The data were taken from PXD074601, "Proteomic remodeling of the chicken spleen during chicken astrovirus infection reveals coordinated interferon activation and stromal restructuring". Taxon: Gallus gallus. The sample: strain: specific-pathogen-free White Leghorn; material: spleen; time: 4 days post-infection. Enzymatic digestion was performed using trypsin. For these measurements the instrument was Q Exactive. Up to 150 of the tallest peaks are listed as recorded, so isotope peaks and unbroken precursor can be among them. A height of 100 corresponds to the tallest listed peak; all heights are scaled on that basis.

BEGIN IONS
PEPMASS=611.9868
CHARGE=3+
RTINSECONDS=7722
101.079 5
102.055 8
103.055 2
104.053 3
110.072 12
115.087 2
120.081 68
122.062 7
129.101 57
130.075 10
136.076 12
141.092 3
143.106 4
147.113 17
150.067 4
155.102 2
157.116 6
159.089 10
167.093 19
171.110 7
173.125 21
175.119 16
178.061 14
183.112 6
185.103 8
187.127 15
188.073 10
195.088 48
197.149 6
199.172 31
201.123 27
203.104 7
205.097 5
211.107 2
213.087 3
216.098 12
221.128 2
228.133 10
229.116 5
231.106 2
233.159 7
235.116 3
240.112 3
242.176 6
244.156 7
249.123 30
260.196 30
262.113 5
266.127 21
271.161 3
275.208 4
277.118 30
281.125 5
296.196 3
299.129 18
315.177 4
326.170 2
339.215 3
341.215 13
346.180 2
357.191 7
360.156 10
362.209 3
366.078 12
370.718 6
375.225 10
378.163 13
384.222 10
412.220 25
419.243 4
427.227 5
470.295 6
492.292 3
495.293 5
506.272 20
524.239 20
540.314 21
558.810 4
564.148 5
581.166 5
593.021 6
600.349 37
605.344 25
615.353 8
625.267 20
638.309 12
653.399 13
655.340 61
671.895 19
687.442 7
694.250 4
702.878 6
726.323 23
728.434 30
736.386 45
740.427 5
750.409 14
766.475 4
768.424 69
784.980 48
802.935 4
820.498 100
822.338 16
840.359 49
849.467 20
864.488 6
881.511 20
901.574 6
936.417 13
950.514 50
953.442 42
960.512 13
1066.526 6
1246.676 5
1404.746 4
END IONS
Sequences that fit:
1. DLKPSNLLLNTTC[Methylthio]DLK | very strong, 99%
Chemical formula: C78H136N20O26S2; Precursor error: +0.5 ppm; Matched intensity: 33%; Bond coverage: 10 of 15; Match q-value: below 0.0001; Protein match: mitogen-activated protein kinase (MAPK3, A0A8V1A4Q4); Position in protein: 210-225; Organism: Gallus gallus; Residues the ladder does not order: D1-L2, K3-N6, T12-C13
Annotated peaks:
ion	m/z
y1	147.113
y2	260.196
y3	375.225
y5	625.267
y6	726.323
y7	840.359
y8	953.442
y9	1066.526
b2	229.116
b6	655.340
b7	768.424
b8	881.511
b11^2+	605.344
y1-H2O	129.101
y7-H2O	822.338
y8-NH3	936.417
b2-H2O	211.107
b6-NH3	638.309
b7-H2O	750.409
b8-NH3	864.488
a2	201.123
a7	740.427
int(TC[Methylthio]D)	366.078
int(PSNL)	412.220
int(KPSN)	427.227